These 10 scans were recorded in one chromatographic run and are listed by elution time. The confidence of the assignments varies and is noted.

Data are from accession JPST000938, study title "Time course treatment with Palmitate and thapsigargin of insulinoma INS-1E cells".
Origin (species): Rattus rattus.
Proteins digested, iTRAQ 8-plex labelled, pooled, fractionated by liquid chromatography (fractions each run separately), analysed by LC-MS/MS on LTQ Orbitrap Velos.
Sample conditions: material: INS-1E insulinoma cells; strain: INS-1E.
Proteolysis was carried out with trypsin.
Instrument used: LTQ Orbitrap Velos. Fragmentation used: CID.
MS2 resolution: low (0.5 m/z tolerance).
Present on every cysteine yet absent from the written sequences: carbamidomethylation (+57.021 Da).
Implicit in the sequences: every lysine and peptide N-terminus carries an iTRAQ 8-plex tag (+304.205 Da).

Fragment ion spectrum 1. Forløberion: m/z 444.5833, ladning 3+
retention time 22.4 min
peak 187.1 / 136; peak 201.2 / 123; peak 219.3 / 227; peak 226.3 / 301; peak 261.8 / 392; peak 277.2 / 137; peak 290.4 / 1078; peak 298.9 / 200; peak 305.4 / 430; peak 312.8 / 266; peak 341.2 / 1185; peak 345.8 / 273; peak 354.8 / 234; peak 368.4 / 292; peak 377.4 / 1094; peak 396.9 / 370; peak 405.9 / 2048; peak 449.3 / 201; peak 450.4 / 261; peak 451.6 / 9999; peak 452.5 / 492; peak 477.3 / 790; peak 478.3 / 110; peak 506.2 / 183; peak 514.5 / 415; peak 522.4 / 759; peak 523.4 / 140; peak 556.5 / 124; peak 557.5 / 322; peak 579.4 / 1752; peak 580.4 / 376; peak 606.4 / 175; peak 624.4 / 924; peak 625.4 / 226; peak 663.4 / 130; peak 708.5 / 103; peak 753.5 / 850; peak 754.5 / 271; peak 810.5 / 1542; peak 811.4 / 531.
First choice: N[+0.9840]GFEGAK (prob. 95%)
Peaks accounted for: 226.3 (y1++); 522.4 (y2); 261.8 (y2++); 579.4 (y3); 290.4 (y3++); 708.5 (y4); 354.8 (y4++); 477.3 (b2); 624.4 (b3); 753.5 (b4); 377.4 (b4++); 810.5 (b5); 405.9 (b5++); 345.8 (y4-H2O++); 368.4 (b4-H2O++); 396.9 (b5-H2O++); 449.3 (a2); 478.3 (b2 13C); 523.4 (y2 13C); 580.4 (y3 13C); 625.4 (b3 13C); 754.5 (b4 13C); 811.4 (b5 13C)

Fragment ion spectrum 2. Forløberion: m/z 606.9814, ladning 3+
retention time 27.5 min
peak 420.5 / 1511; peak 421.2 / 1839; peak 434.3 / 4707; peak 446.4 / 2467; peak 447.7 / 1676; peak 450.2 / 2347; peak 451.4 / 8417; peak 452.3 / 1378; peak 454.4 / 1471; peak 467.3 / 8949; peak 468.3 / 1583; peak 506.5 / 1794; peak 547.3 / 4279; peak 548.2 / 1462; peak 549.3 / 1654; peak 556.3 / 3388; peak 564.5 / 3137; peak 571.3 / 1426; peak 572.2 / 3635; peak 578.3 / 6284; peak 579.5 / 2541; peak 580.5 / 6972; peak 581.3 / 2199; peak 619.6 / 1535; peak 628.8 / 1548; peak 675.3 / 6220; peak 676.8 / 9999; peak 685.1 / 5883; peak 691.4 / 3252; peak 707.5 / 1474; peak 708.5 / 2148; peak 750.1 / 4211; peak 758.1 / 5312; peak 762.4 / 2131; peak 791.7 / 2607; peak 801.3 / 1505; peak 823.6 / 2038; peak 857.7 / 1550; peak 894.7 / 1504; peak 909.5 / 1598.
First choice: ELQSM[+31.9898]ADQEK (prob. 90%)
Peaks accounted for: 451.4 (y1); 580.5 (y2); 708.5 (y3); 894.7 (y5); 447.7 (y5++); 434.3 (b1); 762.4 (b4); 556.3 (b7++); 685.1 (b9++); 454.4 (b5-H2O++); 547.3 (b2 or b7-H2O++); 452.3 (y1 13C); 581.3 (y2 13C)

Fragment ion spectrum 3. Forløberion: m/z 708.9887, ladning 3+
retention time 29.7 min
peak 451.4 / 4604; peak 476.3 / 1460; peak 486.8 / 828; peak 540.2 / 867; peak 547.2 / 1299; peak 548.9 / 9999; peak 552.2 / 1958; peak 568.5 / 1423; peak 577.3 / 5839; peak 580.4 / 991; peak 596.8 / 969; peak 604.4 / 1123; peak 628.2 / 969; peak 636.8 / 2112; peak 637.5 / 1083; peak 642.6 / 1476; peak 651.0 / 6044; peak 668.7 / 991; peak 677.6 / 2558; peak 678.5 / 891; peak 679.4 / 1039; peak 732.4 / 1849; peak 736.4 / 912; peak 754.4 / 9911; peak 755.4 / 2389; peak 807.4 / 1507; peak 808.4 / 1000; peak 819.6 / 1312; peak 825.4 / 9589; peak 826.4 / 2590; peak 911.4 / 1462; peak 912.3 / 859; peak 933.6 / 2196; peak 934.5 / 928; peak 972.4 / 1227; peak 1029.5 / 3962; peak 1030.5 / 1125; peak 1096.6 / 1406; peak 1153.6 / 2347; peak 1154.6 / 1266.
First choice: GNAGQSNYGFAN[+0.9840]STM[+15.9949]ER (prob. 90%)
Peaks accounted for: 451.4 (y3); 552.2 (y4); 754.4 (y6); 825.4 (y7); 972.4 (y8); 486.8 (y8++); 1029.5 (y9); 596.8 (y10++); 476.3 (b2); 547.2 (b3); 604.4 (b4); 732.4 (b5); 819.6 (b6); 933.6 (b7); 1096.6 (b8); 548.9 (b8++); 1153.6 (b9); 577.3 (b9++); 651.0 (b10++); 911.4 (b15++); 807.4 (y7-H2O); 568.5 (b9-H2O++); 677.6 (b11-H2O++); 755.4 (y6 13C); 808.4 (y7-H2O 13C); 826.4 (y7 13C); 934.5 (b7 13C); 1030.5 (y9 13C); 1154.6 (b9 13C)

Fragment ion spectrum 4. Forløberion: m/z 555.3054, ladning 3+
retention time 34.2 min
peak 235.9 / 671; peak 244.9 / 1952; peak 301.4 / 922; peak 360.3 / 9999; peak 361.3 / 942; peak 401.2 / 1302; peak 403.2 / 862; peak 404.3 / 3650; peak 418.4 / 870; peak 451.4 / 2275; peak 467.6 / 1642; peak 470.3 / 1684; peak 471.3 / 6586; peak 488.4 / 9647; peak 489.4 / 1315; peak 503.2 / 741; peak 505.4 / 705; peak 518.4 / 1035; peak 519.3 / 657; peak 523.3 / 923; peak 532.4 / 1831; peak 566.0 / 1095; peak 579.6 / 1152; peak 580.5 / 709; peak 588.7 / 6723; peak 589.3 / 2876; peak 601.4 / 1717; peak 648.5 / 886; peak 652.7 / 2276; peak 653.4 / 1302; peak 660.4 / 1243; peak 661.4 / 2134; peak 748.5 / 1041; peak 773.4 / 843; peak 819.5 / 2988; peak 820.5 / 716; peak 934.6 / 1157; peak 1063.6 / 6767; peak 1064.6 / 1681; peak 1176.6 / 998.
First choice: ALLEMAEEK and a sodium ion in place of a proton (+21.982 Da), position not fixed by the fragments (prob. 35%)
Peaks accounted for: 451.4 (y1); 588.7 (y7++); 471.3 (b2-H2O); 467.6 (b6++ or y5++)

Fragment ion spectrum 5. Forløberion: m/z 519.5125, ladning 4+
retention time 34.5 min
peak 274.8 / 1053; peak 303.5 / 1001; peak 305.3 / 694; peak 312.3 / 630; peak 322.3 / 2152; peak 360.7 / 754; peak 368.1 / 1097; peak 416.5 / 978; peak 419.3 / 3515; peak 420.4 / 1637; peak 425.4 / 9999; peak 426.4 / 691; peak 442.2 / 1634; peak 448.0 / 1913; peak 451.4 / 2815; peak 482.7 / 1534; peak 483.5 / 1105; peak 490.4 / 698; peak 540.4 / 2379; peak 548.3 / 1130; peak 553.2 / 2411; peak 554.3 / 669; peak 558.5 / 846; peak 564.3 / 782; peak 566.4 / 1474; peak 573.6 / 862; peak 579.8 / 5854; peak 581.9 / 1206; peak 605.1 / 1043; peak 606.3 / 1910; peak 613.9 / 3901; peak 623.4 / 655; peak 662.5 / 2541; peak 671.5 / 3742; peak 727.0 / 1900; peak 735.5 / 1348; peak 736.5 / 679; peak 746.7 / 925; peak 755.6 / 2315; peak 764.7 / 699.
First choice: NFGED[-18.0106]M[+15.9949]DDERLK (prob. 40%); or NFGEDM[+15.9949]D[-18.0106]DERLK (prob. 30%); or NFGE[-18.0106]DM[+15.9949]DDERLK (prob. 15%)
Peaks accounted for, taking the likeliest candidate: 451.4 (y1); 564.3 (y2); 540.4 (y6++); 662.5 (y8++); 442.2 (y8+++); 727.0 (y9++); 755.6 (y10++); 553.2 (y11+++); 419.3 (b1); 566.4 (b2); 623.4 (b3); 548.3 (b2-H2O); 606.3 (b3-NH3); 425.4 (y4++ or b5++); 613.9 (y7++ or b8++)

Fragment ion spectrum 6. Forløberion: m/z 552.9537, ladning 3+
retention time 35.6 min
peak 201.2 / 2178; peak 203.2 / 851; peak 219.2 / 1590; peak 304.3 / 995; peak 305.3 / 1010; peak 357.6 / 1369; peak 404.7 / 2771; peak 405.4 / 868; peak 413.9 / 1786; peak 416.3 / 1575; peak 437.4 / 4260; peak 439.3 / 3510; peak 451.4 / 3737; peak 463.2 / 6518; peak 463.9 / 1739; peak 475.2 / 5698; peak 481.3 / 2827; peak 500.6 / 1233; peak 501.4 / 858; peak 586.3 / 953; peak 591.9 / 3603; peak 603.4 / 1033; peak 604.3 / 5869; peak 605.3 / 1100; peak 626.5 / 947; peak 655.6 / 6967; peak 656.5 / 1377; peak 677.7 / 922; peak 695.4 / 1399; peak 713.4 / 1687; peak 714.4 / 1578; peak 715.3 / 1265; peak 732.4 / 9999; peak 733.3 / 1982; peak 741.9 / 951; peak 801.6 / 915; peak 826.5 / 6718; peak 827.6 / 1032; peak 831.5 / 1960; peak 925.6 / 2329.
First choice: TGYSLVQEN[+0.9840]GQR (prob. 85%); or TGYSLVQENGQ[+0.9840]R (prob. 10%)
Peaks accounted for, taking the likeliest candidate: 475.2 (y4); 604.3 (y5); 732.4 (y6); 831.5 (y7); 416.3 (y7++); 713.4 (b4); 826.5 (b5); 413.9 (b5++); 925.6 (b6); 591.9 (b8++); 741.9 (b11++); 586.3 (y5-H2O); 695.4 (b4-H2O); 463.2 (b6++ or b2); 626.5 (y11++ or b3); 605.3 (y5 13C); 733.3 (y6 13C); 827.6 (b5 13C)

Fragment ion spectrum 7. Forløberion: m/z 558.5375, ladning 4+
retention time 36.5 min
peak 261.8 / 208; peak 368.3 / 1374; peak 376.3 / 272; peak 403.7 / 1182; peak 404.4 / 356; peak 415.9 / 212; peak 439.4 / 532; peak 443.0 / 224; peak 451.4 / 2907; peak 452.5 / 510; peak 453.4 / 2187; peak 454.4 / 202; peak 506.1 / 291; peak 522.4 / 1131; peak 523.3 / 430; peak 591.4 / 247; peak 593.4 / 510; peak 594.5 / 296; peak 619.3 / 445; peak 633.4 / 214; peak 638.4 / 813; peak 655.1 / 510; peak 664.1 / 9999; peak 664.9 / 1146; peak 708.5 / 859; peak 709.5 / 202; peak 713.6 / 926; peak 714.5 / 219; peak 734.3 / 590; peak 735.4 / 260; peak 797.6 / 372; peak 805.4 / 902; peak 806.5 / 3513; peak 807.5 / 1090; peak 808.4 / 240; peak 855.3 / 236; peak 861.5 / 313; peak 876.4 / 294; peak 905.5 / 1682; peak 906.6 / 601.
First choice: AM[+15.9949]DPAVPNM[+31.9898]MIDAAK (prob. 50%); or AM[+15.9949]DPAVPNMM[+31.9898]IDAAK (prob. 40%)
Peaks accounted for, taking the likeliest candidate: 451.4 (y1); 522.4 (y2); 261.8 (y2++); 593.4 (y3); 708.5 (y4); 664.1 (y9++); 713.6 (y10++); 797.6 (y12++); 376.3 (b1); 638.4 (b3); 368.3 (b4++); 806.5 (b5); 403.7 (b5++); 905.5 (b6); 453.4 (b6++); 452.5 (y1 13C); 709.5 (y4 13C); 807.5 (b5 13C); 906.6 (b6 13C)

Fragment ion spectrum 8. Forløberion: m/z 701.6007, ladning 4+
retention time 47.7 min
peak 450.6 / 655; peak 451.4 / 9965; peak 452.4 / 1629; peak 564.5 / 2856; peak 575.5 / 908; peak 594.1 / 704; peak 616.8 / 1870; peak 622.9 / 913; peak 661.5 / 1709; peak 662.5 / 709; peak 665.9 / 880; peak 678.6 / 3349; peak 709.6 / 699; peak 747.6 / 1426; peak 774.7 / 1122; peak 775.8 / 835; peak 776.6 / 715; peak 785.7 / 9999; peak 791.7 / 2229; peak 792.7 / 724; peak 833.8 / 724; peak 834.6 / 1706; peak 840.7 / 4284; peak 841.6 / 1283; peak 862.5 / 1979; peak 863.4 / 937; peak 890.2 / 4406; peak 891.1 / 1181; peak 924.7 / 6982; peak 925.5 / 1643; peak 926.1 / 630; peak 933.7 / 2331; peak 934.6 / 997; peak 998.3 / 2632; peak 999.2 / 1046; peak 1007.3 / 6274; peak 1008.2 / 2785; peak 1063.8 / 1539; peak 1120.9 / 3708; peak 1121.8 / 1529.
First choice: CEHDGVM[+15.9949]TGAN[+0.9840]GEVSFINIK (prob. 85%)
Peaks accounted for: 451.4 (y1); 564.5 (y2); 678.6 (y3); 791.7 (y4); 575.5 (b7++); 747.6 (b11++); 840.7 (b13++); 890.2 (b14++); 933.7 (b15++); 1007.3 (b16++); 1063.8 (b17++); 1120.9 (b18++); 661.5 (y3-NH3); 924.7 (b15-H2O++); 998.3 (b16-H2O++); 774.7 (y4-NH3 or y19-H2O+++); 662.5 (y3-NH3 13C); 792.7 (y4 13C)

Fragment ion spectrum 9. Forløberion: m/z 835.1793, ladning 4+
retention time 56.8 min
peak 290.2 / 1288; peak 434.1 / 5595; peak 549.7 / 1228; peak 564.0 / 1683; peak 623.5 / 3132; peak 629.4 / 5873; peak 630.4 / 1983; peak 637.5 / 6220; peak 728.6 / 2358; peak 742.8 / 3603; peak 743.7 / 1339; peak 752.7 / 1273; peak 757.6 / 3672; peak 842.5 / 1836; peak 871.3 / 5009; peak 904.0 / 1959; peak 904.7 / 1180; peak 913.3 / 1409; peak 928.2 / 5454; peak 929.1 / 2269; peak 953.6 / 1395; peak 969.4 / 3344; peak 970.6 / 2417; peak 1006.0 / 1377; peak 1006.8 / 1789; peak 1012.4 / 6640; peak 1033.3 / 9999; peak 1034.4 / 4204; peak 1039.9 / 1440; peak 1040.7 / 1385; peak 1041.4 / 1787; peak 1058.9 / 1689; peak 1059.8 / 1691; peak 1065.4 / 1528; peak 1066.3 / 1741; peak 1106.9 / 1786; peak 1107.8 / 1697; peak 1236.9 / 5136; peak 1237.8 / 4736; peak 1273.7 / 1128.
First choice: unidentified

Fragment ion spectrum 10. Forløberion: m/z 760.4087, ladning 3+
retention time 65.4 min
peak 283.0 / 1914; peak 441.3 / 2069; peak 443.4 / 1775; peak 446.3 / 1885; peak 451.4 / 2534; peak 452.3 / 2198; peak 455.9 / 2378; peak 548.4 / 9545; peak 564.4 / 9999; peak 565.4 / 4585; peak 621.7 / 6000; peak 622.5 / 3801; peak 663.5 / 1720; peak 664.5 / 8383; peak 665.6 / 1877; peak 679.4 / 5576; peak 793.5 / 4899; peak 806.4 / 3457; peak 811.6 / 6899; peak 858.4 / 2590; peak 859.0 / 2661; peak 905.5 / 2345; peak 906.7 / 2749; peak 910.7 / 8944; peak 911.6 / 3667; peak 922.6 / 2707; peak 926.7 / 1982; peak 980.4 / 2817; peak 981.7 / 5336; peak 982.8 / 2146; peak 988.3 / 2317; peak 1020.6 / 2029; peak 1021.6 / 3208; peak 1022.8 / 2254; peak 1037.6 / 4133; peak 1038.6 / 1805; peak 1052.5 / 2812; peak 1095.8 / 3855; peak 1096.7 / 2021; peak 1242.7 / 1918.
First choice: FLVFVANFDENDP[+15.9949]K (prob. 90%)
Peaks accounted for: 451.4 (y1); 564.4 (y2); 283.0 (y2++); 793.5 (y4); 922.6 (y5); 1037.6 (y6); 664.5 (b3); 811.6 (b4); 910.7 (b5); 455.9 (b5++); 981.7 (b6); 1095.8 (b7); 548.4 (b7++); 1242.7 (b8); 621.7 (b8++); 1020.6 (y6-NH3); 679.4 (y3 or b9++); 858.4 (b12++ or y12++); 905.5 (y5-NH3 or y13-H2O++); 665.6 (b3 13C); 911.6 (b5 13C); 982.8 (b6 13C); 1038.6 (y6 13C); 1096.7 (b7 13C)